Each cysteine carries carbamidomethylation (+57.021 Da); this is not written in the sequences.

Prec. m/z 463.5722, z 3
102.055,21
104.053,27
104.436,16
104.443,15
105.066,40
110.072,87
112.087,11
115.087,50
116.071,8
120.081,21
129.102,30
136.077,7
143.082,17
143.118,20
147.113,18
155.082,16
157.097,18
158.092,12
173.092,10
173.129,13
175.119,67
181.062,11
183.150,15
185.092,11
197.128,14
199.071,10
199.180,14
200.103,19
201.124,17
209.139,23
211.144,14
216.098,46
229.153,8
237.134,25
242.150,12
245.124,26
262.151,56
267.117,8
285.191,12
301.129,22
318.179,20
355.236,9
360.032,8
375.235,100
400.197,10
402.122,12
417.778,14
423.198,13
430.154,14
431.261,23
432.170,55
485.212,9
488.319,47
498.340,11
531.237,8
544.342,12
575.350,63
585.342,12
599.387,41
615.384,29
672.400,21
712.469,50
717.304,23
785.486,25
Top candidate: MYHVGEPSILSR
Match probability: 99%
Other contenders: none
Mods: none; Elemental formula: C61H97N17O18S; Monoisotopic mass: 1387.6918 Da; Precursor mass error: +2.1 ppm; Cleavages seen: 8 of 11; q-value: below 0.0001; Residues the ladder does not order: M1-H3, G5-E6
Fragment matches: imm(E) at 102.055; imm(M) at 104.053; imm(H) at 110.072; imm(R-NH3) at 112.087; int VG-CO at 129.102; imm(Y) at 136.077; int VG at 157.097; y1-NH3 at 158.092; int SI-CO at 173.129; y1 at 175.119; int PS at 185.092; int SI at 201.124; int HV-CO at 209.139; int HV at 237.134; y2-NH3 at 245.124; y2 at 262.151; a2 at 267.117; int YH at 301.129; y3 at 375.235; int YHV at 400.197; int HVGE at 423.198; b3 at 432.170; y4 at 488.319; b4 at 531.237; y5 at 575.350; y6 at 672.400; b6 at 717.304
Apparently also in the isolation window: AAGLALLGNK/2 at m/z 464.29, with b2 at 143.082; y1 at 147.113; b3 at 200.103; y3 at 318.179; y4 at 431.261; y5 at 544.342; y6 at 615.384; y8 at 785.486

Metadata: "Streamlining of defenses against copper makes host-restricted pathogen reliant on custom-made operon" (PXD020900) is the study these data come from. The sample derives from Bordetella bronchiseptica. Recorded for this sample: material: cells; medium: Stainer-Scholte medium. The sample was digested using trypsin. MS used: Q Exactive.